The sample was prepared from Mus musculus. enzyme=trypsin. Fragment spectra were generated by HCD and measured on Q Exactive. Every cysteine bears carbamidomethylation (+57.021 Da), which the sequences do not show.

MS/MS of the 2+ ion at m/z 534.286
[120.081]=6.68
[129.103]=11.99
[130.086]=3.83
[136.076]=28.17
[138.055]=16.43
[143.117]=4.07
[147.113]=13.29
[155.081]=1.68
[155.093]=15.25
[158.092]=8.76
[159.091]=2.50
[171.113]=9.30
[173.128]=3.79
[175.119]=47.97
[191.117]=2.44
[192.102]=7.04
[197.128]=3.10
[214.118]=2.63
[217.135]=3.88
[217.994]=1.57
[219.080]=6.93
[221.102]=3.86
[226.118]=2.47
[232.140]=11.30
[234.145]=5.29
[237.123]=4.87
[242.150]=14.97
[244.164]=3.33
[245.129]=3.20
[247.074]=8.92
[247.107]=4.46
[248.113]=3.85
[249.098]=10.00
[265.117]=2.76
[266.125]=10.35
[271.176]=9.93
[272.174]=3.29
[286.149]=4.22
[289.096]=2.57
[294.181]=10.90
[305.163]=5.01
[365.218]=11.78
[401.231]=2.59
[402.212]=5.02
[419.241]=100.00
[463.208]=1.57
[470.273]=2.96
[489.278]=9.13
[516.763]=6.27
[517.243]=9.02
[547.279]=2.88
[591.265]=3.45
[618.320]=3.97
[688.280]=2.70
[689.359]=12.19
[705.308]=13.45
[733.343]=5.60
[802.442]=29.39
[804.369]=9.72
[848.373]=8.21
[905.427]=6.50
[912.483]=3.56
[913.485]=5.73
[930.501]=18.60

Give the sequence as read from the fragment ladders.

Precursor record: m/z 534.286 | charge 2+ | neutral mass 1066.557 Da.

Reading from the C-terminal end, the y series starts at water plus a proton (19.018):
y1 175.119: +156.101 = R
y 489.278: +314.159 = a gap, perhaps K + W
y 618.320: +129.042 = E
y 689.359: +71.039 = A
y 802.442: +113.083 = L/I
y 930.501: +128.059 = Q
Between the last y ion and the whole peptide (MH+): 137.06 = H

So far the sequence reads HQLAE{314.159}R, with masses in place of the unread parts. I and L are not distinguished.

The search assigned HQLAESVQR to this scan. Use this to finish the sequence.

Gap 314.159 -> SVQ (314.159)
The whole peptide comes to 1066.552 Da, against 1066.557 measured.

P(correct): 90%
Fragment ions: 158.092: y1-NH3 | 175.119: y1 | 248.113: b2-H2O | 249.098: b2-NH3 | 266.125: b2 | 286.149: y2-NH3 | 489.278: y4 | 618.320: y5 | 689.359: y6 | 802.442: y7 | 912.483: y8-H2O | 930.501: y8